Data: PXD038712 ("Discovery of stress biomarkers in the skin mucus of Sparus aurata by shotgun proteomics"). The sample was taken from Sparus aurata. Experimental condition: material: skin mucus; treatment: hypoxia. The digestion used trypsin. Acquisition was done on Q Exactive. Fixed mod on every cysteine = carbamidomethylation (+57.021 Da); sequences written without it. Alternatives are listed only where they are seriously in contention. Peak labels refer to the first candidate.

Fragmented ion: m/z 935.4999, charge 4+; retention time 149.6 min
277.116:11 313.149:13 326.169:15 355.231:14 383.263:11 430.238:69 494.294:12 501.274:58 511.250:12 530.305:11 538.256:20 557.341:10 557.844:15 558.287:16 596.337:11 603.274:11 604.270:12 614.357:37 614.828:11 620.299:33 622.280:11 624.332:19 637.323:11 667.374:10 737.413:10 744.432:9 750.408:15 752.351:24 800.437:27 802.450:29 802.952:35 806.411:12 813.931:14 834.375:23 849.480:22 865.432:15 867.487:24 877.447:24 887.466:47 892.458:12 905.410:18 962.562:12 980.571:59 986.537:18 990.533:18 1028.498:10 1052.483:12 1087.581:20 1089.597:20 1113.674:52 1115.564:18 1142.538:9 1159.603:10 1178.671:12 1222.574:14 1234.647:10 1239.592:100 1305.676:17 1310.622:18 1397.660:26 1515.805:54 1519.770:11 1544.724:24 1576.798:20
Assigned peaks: internal PTN 313.149, y4 430.238, y5 501.274, internal PTPTN 511.250, b6 596.337, y6 614.357, internal PTPTNL 624.332, b7 667.374, b8-H2O 750.408, y7 800.437, b9-H2O 849.480, b9 867.487, y8 887.466, b10-H2O 962.562, b10 980.571, y9 986.537, y10 1087.581, b12 1178.671, y11 1234.647, y14 1519.770, y15 1576.798
Call: PLVGTQATVIPTPTNLMISEVGPSTFTVSWLAPSAR - 0.90
Modified residues: none | Theoretical neutral mass: 3737.9702 Da | Mass error: +0.1 ppm | Intensity explained: 38% | Backbone bonds with an ion: 15 of 35 | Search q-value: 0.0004 | Protein match: Fibronectin (FN1, A0A671XN03) | Organism: Sparus aurata | Order taken from the database: P1-Q6, T8-V9, P11-T12, P13-V21, P23-T25, P33-R36